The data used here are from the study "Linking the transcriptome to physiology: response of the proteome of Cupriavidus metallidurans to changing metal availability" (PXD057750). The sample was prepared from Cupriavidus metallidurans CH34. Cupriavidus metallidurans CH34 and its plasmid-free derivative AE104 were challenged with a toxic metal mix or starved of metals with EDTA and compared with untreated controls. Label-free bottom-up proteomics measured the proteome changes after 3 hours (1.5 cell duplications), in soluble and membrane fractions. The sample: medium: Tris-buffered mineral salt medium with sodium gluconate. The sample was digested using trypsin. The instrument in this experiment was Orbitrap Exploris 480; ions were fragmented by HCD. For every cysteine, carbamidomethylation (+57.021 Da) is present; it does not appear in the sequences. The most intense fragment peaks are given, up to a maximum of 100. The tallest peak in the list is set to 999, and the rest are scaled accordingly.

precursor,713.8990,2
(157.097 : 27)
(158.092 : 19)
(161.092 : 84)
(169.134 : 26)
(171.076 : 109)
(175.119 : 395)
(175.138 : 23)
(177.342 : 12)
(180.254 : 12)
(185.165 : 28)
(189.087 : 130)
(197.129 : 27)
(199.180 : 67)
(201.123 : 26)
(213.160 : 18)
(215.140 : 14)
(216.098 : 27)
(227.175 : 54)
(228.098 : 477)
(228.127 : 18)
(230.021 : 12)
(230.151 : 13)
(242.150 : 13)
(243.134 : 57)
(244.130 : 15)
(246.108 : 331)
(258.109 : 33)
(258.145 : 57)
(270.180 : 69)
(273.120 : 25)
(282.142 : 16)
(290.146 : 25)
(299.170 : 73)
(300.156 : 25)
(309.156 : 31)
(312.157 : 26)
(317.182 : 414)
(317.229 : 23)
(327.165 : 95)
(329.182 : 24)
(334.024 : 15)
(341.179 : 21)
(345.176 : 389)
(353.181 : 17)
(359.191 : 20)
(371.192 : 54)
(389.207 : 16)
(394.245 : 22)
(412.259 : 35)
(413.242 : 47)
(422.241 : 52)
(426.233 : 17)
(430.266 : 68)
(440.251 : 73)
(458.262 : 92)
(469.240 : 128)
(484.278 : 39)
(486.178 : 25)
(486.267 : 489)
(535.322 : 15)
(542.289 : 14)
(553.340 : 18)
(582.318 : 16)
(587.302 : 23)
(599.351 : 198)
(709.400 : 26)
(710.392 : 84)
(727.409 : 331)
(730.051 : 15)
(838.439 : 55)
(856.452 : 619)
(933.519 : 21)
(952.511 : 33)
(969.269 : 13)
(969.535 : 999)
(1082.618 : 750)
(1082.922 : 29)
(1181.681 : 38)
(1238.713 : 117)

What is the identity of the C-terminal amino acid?
Arginine, symbol R.

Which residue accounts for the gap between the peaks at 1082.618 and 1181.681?
Gap: 99.063 | Match: valine (V) | Residue mass: 99.068

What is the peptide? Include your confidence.
STGVILEQLPVDR
P(correct): 99%

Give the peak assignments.
157.097 → int. GV
158.092 → y1-NH3
161.092 → a2
169.134 → int. PV-CO
171.076 → b2-H2O
175.119 → y1
185.165 → int. VI-CO
189.087 → b2
197.129 → int. PV
199.180 → int. IL-CO
213.160 → int. VI
215.140 → int. LE-CO
227.175 → int. IL
228.098 → b3-H2O
242.150 → int. QL
243.134 → int. LE
246.108 → b3
258.109 → int. EQ
258.145 → int. TGV
270.180 → int. GVI
273.120 → y2-NH3
290.146 → y2
312.157 → int. PVD
317.182 → a4
327.165 → b4-H2O
345.176 → b4
353.181 → int. LEQ-H2O
371.192 → int. LEQ
430.266 → a5
440.251 → b5-H2O
458.262 → b5
469.240 → y4-NH3
484.278 → int. ILEQ
486.267 → y4
553.340 → b6-H2O
582.318 → y5-NH3
599.351 → y5
709.400 → y6-H2O
727.409 → y6
838.439 → y7-H2O
856.452 → y7
952.511 → y8-NH3
969.535 → y8
1082.618 → y9
1181.681 → y10
1238.713 → y11